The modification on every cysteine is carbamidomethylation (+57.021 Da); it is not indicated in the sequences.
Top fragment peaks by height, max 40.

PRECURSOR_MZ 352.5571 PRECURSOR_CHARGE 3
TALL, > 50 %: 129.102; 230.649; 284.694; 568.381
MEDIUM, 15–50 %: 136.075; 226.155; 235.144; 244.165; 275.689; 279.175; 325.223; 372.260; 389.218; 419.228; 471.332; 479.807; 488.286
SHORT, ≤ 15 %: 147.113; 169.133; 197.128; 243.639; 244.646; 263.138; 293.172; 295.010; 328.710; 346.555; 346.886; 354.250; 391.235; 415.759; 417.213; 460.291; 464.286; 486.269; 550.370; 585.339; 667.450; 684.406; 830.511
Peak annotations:
- 147.11: y1
- 244.17: y2
- 372.26: y3
- 471.33: y4
- 568.38: y5
- 284.69: y5++
- 667.45: y6
- 830.51: y7
- 415.76: y7++
- 479.81: y8++
- 226.16: b2
- 389.22: b3
- 488.29: b4
- 244.65: b4++
- 585.34: b5
- 293.17: b5++
- 684.41: b6
- 129.10: y1-H2O
- 354.25: y3-H2O
- 460.29: a4
- 346.56: p-H2O+++
- 346.89: p-NH3+++
- 169.13: int. VP-CO
- 197.13: int. VP
- 235.14: int. YV-CO
- 263.14: int. YV
- 325.22: int. PVK
- 391.24: int. KYV
- 136.08: Imm-Y
Ranked matches:
1) PKYVPVKPK (firm)
PTMs: none; Molecular formula: C52H86N12O11; Backbone bonds with an ion: 8 of 8; Precursor neutral mass: 1054.649 Da

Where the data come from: Species sampled: Homo sapiens. Fragmented using HCD.